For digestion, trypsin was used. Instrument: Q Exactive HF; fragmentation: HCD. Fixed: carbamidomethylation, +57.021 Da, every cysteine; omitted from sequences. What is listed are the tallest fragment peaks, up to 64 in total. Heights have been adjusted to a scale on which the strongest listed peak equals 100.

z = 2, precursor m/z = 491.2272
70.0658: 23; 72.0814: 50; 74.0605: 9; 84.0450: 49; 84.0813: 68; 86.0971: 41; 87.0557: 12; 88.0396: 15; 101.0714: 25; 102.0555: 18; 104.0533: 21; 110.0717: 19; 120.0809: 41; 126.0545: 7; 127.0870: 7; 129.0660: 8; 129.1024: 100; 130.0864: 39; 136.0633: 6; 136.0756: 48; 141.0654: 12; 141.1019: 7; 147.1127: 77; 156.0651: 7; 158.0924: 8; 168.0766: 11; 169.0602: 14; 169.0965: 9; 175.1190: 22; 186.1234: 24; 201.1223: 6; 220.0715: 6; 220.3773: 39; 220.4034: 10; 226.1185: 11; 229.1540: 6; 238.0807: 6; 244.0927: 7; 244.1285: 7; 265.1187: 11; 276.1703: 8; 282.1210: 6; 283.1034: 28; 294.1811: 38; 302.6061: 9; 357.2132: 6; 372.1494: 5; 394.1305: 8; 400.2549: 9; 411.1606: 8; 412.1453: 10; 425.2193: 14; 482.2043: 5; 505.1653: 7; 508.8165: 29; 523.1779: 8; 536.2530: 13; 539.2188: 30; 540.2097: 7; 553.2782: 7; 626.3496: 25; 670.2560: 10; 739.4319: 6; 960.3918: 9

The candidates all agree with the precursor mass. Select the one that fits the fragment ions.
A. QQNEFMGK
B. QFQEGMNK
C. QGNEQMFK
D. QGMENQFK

(C)
Ion matches (b and y): 1 for A, 1 for B, 4 for C and 2 for D.

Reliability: very high
Identified fragments:
84.0450  immonium E-H2O
84.0813  immonium K-NH3
87.0557  immonium N
101.0714  a1
102.0555  immonium E
104.0533  immonium M
120.0809  immonium F
129.1024  y1-H2O
130.0864  y1-NH3
147.1127  y1
158.0924  a2
168.0766  b2-H2O
169.0602  b2-NH3
276.1703  y2-H2O
282.1210  b3-H2O
283.1034  b3-NH3
294.1811  y2
372.1494  int(NEQ)
411.1606  b4-H2O
412.1453  b4-NH3
425.2193  y3
536.2530  y4-NH3
539.2188  b5-H2O
540.2097  b5-NH3
553.2782  y4
670.2560  b6-H2O